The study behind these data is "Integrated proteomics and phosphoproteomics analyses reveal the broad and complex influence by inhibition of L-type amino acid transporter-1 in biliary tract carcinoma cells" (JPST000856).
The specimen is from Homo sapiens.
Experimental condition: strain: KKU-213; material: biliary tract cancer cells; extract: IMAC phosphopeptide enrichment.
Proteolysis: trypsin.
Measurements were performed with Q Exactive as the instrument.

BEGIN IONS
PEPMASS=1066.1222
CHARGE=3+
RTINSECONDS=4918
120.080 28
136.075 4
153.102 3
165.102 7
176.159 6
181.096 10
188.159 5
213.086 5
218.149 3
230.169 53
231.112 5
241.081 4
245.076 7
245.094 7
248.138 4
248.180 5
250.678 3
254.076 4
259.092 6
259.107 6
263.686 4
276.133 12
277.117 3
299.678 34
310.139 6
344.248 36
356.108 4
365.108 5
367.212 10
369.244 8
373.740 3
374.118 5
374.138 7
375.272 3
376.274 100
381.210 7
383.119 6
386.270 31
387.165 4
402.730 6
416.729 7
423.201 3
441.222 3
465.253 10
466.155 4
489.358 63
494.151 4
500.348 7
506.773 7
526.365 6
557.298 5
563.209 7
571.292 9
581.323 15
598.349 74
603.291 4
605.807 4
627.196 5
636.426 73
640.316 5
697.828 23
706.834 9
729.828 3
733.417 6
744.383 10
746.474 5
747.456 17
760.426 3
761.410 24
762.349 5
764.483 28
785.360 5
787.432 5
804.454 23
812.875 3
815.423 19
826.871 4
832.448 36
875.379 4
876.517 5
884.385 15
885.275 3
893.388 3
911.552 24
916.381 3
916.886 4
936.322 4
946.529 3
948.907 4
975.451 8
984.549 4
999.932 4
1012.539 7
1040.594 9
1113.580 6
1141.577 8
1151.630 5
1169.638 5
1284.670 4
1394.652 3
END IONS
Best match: (+229.16)-RPDYAPM(+15.99)ES(+79.97)S(+79.97)DEEDEEFQFIK(+229.16), 99%
Elemental formula: C127[13C]8H202N28[15N]2O53P2S
Precursor error: +0.3 ppm
Matched intensity: 70%
Bond coverage: 14 of 20
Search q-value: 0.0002
Protein: Microfibrillar-associated protein 1 (MFAP1, P55081)
Neutral mass: 3195.345 Da
What each peak is: 120.080 is imm. F; 136.075 is imm. Y; 213.086 is int. PD; 230.169 is tag ion; 241.081 is int. EE-H2O; 245.076 is int. DE; 245.094 is int. PM(+15.99); 248.138 is int. FQ-CO; 259.092 is int. EE; 259.107 is int. EF-H2O; 276.133 is int. FQ; 277.117 is int. EF; 299.678 is b(3)++; 356.108 is int. DEE-H2O; 374.118 is int. DEE; 374.138 is int. PM(+15.99)E; 376.274 is y(1); 381.210 is b(4)++; 386.270 is b(1); 416.729 is b(5)++; 423.201 is int. FQF; 465.253 is b(6)++; 489.358 is y(2); 581.323 is b(3)-NH3; 598.349 is b(3); 603.291 is b(8)++; 636.426 is y(3); 733.417 is a(4); 744.383 is b(4)-NH3; 746.474 is y(4)-H2O; 747.456 is y(4)-NH3; 761.410 is b(4); 764.483 is y(4); 804.454 is a(5); 815.423 is b(5)-NH3; 832.448 is b(5); 911.552 is y(5); 1012.539 is b(7)-CH4SO; 1040.594 is y(6); 1141.577 is b(8)-CH4SO; 1151.630 is y(7)-H2O; 1169.638 is y(7); 1284.670 is y(8)